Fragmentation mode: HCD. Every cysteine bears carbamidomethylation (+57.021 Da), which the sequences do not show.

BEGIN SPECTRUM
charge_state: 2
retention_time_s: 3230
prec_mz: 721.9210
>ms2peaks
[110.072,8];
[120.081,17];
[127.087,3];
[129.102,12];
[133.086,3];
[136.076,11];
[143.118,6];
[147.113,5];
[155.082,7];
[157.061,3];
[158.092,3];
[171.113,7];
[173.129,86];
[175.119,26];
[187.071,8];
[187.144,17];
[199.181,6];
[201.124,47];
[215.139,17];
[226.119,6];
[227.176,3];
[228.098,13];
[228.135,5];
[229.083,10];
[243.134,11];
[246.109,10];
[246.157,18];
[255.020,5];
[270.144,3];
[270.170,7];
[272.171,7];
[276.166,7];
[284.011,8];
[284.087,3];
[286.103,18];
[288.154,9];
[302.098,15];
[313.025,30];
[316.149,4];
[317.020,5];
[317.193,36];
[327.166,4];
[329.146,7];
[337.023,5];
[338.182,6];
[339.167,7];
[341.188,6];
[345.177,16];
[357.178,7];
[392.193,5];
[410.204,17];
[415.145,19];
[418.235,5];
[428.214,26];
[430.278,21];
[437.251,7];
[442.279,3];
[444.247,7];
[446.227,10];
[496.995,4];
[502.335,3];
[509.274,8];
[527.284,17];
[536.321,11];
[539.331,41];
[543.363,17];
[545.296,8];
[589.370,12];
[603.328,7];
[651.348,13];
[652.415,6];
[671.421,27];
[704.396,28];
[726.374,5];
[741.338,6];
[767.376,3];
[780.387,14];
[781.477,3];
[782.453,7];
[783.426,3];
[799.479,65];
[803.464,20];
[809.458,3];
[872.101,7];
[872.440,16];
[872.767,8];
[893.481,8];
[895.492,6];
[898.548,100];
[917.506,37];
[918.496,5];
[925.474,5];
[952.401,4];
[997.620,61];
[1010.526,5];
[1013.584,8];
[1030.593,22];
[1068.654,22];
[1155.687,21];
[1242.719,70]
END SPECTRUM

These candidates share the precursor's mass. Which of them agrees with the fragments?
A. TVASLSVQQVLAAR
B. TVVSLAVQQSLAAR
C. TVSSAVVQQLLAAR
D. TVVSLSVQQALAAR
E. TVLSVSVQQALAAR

C = TVSSAVVQQLLAAR. b and y ion matches: 6 for A, 6 for B, 16 for C, 6 for D and 6 for E.

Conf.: high
Fragment assignments:
| m/z | ion |
|---|---|
| 175.119 | y1 +R |
| 246.157 | y2 +A |
| 317.193 | y3 +A |
| 430.278 | y4 +L |
| 543.363 | y5 +L |
| 671.421 | y6 +Q |
| 799.479 | y7 +Q |
| 898.548 | y8 +V |
| 997.620 | y9 +V |
| 1068.654 | y10 +A |
| 1155.687 | y11 +S |
| 1242.719 | y12 +S |
| 201.124 | b2 +TV |
| 288.154 | b3 +S |
| 446.227 | b5 +SA |
| 545.296 | b6 +V |
| 158.092 | y1-NH3 |
| 782.453 | y7-NH3 |
| 270.144 | b3-H2O |
| 357.178 | b4-H2O |
| 428.214 | b5-H2O |
| 527.284 | b6-H2O |
| 173.129 | a2 |
| 143.118 | int(AV-CO) |
| 171.113 | int(AV) |
| 199.181 | int(LL-CO) |
| 227.176 | int(LL) |
| 228.098 | int(SSA-H2O) |
| 228.135 | int(VQ) |
| 246.109 | int(SSA) |
| 345.177 | int(VSSA) |